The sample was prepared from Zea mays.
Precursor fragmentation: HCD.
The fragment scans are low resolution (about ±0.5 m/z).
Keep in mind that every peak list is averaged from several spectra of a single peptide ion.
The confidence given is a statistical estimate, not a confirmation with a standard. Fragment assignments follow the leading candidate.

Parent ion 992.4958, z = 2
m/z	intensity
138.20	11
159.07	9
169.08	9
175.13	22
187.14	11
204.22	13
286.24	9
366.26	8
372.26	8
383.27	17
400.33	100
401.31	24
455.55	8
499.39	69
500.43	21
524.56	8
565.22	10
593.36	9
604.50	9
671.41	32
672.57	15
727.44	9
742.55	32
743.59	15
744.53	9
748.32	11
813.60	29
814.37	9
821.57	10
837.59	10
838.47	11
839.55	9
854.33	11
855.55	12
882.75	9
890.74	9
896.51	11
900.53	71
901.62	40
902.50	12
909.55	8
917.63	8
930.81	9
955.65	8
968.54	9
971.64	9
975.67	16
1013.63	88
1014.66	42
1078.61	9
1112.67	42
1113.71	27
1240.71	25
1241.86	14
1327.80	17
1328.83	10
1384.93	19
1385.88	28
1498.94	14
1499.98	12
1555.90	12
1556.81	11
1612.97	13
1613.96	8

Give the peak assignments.
a2 at 159.07, y1 at 175.13, b2 at 187.14, y2-NH3 at 286.24, b4 at 372.26, y3-NH3 at 383.27, y3 at 400.33, y3 iso1 at 401.31, y4 at 499.39, y4 iso1 at 500.43, y6 at 671.41, y6 iso1 at 672.57, b8-NH3 at 727.44, y7 at 742.55, y7 iso1 at 743.59, y8 at 813.60, b9-NH3 at 855.55, y9 at 900.53, y9 iso1 at 901.62, b10 at 971.64, y10 at 1013.63, y10 iso1 at 1014.66, y11 at 1112.67, y11 iso1 at 1113.71, y12 at 1240.71, y12 iso1 at 1241.86, y13 at 1327.80, y13 iso1 at 1328.83, y14 at 1384.93, y15 at 1498.94, y15 iso1 at 1499.98, y16 at 1612.97, y16 iso1 at 1613.96

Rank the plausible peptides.
VSGQNNGSQVLSAAGDVPQR
Probability: 0.99

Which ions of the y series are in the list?
y1, y3, y4, y6, y7, y8, y9, y10, y11, y12, y13, y14, y15 and y16.

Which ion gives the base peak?
m/z 400.33 is y3: the last 3 residues (PQR), charge 1+.